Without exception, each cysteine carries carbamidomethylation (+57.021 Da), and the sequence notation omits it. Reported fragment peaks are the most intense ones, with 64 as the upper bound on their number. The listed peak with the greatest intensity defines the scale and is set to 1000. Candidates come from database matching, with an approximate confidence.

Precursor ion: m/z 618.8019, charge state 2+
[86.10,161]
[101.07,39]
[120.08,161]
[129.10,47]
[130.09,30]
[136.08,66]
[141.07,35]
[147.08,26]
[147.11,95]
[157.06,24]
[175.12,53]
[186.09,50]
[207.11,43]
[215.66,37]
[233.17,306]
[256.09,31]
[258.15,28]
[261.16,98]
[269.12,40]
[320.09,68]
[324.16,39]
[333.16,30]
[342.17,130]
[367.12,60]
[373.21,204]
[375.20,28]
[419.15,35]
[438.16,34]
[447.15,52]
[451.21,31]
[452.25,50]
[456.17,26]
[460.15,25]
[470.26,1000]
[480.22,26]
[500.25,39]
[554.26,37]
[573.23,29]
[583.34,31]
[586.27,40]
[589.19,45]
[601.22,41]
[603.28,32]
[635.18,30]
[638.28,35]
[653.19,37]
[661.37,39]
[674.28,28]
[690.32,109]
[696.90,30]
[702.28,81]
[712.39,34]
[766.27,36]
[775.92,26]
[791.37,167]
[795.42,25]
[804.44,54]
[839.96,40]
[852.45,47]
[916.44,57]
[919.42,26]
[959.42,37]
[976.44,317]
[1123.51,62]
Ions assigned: 175.12 -> y1 +R | 375.20 -> y3 +AE | 603.28 -> y5 +NN | 690.32 -> y6 +S | 791.37 -> y7 +T | 919.42 -> y8 +Q | 976.44 -> y9 +G | 1123.51 -> y10 +F | 261.16 -> b2 +IF | 451.21 -> y8-H2O^2 | 959.42 -> y9-NH3 | 480.22 -> y9-NH3^2 | 233.17 -> a2 | 333.16 -> int. FGQ | 86.10 -> L/I immonium | 101.07 -> Q immonium | 120.08 -> F immonium
Proposed peptide: IFGQTSNNAER
How sure: confident
Modifications: none | Elemental formula: C51H81N17O19 | Calculated monoisotopic mass: 1235.5895 Da | Precursor mass error: -0.2 ppm | Explained intensity: 35% | Bond coverage: 8 of 10 | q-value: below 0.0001 | Precursor neutral mass: 1235.589 Da

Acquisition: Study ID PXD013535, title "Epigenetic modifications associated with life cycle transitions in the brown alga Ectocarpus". The sample derives from Ectocarpus siliculosus. Experimental condition: strain: Ec32; material: histones from isolated nuclei; extract: acid-extracted histones, SDS-PAGE gel band, protease digest. Digestion of the proteins employed trypsin. Which instrument and fragmentation? Q Exactive HF-X and HCD.